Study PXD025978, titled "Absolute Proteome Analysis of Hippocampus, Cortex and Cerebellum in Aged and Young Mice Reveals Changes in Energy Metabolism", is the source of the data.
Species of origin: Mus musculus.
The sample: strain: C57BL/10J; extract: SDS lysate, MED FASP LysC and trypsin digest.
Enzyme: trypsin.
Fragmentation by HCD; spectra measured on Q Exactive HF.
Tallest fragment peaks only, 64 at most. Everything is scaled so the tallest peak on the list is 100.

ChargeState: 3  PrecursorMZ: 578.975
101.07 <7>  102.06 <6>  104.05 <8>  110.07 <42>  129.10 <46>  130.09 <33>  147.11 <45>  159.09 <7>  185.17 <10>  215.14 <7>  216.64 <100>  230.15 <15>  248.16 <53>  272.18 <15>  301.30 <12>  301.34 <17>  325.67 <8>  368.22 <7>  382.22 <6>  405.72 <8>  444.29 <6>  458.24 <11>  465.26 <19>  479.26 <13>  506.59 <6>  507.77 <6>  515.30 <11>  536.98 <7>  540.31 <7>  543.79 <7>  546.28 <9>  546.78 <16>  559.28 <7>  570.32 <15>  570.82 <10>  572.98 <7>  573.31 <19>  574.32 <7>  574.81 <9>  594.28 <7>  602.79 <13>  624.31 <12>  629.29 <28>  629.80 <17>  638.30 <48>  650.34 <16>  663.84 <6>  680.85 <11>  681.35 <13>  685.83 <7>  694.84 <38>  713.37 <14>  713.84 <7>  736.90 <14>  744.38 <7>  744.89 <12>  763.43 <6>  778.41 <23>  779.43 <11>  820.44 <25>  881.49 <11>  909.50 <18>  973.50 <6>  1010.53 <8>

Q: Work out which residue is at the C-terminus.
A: Lysine (K).

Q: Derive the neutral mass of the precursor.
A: Taking the proton mass 1.00728 off the m/z and then multiplying by 3 gives 1733.903 Da.

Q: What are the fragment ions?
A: 147.11 -> y1 +K, 248.16 -> y2 +T, 778.41 -> y8, 458.24 -> y9++ +H, 650.34 -> b5, 325.67 -> b5++, 763.43 -> b6 +L, 382.22 -> b6++, 820.44 -> b7 +G, 479.26 -> b8++ +H, 507.77 -> b9++ +G, 559.28 -> b10++ +C, 602.79 -> b11++ +S, 638.30 -> b12++ +A, 694.84 -> b13++ +L, 744.38 -> b14++ +V, 129.10 -> y1-H2O, 130.09 -> y1-NH3, 230.15 -> y2-H2O, 629.29 -> b12-H2O++, 685.83 -> b13-H2O++, 572.98 -> parent-H2O+++, 101.07 -> Imm-Q, 102.06 -> Imm-E, 110.07 -> Imm-H, 744.89 -> b14++ M+1

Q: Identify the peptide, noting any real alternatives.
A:
* HRVQELGHGCSALVTK, probability 0.99